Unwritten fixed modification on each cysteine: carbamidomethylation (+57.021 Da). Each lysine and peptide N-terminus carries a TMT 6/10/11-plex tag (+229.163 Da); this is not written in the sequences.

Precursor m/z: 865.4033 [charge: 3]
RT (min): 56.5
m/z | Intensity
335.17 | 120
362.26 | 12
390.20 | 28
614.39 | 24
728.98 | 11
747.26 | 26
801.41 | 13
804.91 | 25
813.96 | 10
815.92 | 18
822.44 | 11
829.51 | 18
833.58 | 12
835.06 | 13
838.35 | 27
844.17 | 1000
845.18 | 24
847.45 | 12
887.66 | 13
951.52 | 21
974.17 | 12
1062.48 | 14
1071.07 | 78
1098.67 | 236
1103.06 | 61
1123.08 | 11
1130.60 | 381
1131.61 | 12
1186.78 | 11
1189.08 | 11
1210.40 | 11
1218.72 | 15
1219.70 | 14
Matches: {"CPM[Oxidation]GLFPTQQCPQRPTDCR": 0.90}
PTMs: oxidation on M3
Mass error: +0.8 ppm
Source protein: Tumor necrosis factor receptor superfamily member 8 (TNFRSF8, P28908)
Position in protein: 48-66
Taxon: Homo sapiens
Residues the ladder does not order: P2-F6, P7-D17, C18-R19
Interpreted peaks: 335.17 (y2), 1103.06 (y18++), 390.20 (b1), 951.52 (b6), 1130.60 (b17++)

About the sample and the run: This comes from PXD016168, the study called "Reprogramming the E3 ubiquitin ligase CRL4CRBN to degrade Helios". The sample was sourced from Homo sapiens. The study develops small-molecule molecular glues that reprogram the CRL4-CRBN E3 ligase to degrade the Treg transcription factor Helios. Global proteomics in Jurkat cells treated with DMSO (triplicate) or 1 µM of compound ALV1 or ALV2 for 4 hours assesses degradation selectivity, with all conditions multiplexed in one TMT 11-plex pool analysed as 24 fractions. Recorded for this sample: run type: fraction series; strain: Jurkat; material: cells; health: T-cell acute lymphoblastic leukemia cell line; time: 4 hours; tmt channels: vehicle (DMSO) x3, ALV1 1 µM, ALV2 1 µM; fraction: 24. The enzyme used for digestion was trypsin. Data were collected with CID fragmentation on Orbitrap Fusion Lumos. Low-resolution MS/MS; allow 0.5 m/z on fragment masses.